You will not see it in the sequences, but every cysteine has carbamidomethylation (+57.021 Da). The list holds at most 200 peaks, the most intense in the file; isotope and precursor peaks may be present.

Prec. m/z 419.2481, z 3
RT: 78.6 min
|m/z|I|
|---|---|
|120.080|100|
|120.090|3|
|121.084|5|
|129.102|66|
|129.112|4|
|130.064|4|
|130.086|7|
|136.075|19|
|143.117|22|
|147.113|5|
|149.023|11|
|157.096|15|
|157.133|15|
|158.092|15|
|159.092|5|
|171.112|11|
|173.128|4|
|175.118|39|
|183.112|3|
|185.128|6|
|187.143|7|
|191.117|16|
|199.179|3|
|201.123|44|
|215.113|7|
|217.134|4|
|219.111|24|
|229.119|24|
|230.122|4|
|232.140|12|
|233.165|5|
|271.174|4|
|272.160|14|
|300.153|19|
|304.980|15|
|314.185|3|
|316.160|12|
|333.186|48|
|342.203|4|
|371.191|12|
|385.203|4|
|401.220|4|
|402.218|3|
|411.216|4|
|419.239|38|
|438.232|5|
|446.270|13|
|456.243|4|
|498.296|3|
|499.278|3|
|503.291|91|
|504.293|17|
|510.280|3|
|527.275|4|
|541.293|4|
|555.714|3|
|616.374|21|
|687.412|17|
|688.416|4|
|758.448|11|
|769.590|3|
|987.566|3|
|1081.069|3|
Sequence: GVIDLAALGITGR 99%
Backbone bonds with an ion: 10 of 12
Protein: Phosphoinositide 3-kinase regulatory subunit 4 (Pik3r4, Q8VD65)
Position in protein: 817-829
Organism: Mus musculus
Order not fixed by the main ion series: G1-V2, I3-D4
Ions assigned:
m/z 129.102: a2
m/z 129.112: imm. R
m/z 143.117: int. LG-CO
m/z 157.096: b2
m/z 157.133: int. LA-CO
m/z 158.092: y1-NH3
m/z 171.112: int. LG
m/z 175.118: y1
m/z 185.128: int. LA
m/z 201.123: int. ID-CO
m/z 215.113: y2-NH3
m/z 229.119: int. ID
m/z 230.122: int. ID M+1
m/z 232.140: y2
m/z 272.160: int. GIT
m/z 300.153: int. DLA
m/z 316.160: y3-NH3
m/z 333.186: y3
m/z 342.203: int. IDL
m/z 371.191: int. DLAA
m/z 385.203: b4
m/z 446.270: y4
m/z 503.291: y5
m/z 504.293: y5 M+1
m/z 616.374: y6
m/z 687.412: y7
m/z 688.416: y7 M+1
m/z 758.448: y8

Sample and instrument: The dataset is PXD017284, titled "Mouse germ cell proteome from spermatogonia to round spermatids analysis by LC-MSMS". Source species: Mus musculus. Sample conditions: material: male germ cells; fraction: fraction 5. The digest was prepared with trypsin. Acquisition: HCD on Q Exactive HF.